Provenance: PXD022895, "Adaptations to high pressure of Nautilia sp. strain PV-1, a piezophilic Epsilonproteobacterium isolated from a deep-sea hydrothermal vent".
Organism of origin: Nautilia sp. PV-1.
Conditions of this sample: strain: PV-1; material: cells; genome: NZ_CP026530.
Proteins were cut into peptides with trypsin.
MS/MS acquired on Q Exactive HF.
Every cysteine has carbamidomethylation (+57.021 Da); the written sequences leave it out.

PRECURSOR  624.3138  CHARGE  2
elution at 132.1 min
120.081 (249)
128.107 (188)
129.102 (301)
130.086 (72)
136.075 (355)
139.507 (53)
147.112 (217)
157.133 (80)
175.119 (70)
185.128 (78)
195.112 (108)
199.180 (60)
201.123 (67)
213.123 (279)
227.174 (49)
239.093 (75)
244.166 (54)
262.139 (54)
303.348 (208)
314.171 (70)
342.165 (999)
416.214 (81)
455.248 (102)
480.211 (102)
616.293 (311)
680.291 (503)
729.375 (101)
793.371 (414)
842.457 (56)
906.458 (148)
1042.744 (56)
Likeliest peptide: (+42.01)-IGELIAEAM(+15.99)DK (0.85)
Mods: acetylation on the N-terminus and oxidation on M9; Theoretical neutral mass: 1246.6115 Da; Matched intensity: 77%; Observed mass: 1246.613 Da; Order taken from the database: I1-G2, A6-E7, A8-M9
Assigned peaks: 342.165 is b3; 680.291 is y6; 793.371 is y7; 616.293 is y6-CH4SO; 129.102 is y1-H2O; 213.123 is b2; 147.112 is y1; 128.107 is a1; 906.458 is y8; 195.112 is b2-H2O; 455.248 is b4; 480.211 is y4; 729.375 is y7-CH4SO; 416.214 is y4-CH4SO; 185.128 is a2; 130.086 is y1-NH3; 314.171 is a3; 199.180 is int. LI-CO; 842.457 is y8-CH4SO; 262.139 is y2; 227.174 is int. LI